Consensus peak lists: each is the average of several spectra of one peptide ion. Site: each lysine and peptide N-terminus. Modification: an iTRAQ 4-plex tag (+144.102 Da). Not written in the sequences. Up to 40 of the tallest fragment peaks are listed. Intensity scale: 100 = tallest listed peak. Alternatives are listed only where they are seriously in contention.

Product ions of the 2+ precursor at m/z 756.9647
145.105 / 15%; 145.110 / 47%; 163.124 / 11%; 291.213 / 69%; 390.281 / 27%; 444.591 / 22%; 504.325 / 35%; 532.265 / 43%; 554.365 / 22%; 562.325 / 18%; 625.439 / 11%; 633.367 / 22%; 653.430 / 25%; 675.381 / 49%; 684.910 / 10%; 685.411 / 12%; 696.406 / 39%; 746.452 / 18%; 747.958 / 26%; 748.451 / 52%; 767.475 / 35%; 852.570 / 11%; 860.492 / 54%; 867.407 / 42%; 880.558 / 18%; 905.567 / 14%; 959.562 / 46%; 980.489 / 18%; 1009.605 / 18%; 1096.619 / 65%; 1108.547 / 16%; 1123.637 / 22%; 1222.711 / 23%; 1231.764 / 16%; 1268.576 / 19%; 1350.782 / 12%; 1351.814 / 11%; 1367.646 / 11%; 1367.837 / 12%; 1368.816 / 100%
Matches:
  KHVNLENVK [0.99]
Chemical formula: C59[13C]9H117N18[15N]3O17 | Calculated mass: 1511.9149 Da | Explained intensity: 59% | Order not shown by the fragments: none
Interpreted peaks: whole tag at 145.110, y1 at 291.213, y2 at 390.281, y3 at 504.325, b2 at 554.365, b7 2+ at 562.325, a3 at 625.439, y4 at 633.367, b3 at 653.430, y5 at 746.452, precursor-H2O 2+ at 747.958, precursor-NH3 2+ at 748.451, b4 at 767.475, a5 at 852.570, y6 at 860.492, b5 at 880.558, y7 at 959.562, b6 at 1009.605, y8 at 1096.619, b7 at 1123.637, b8 at 1222.711

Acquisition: Derived from Plasmodium falciparum. The peptide ions were fragmented by HCD.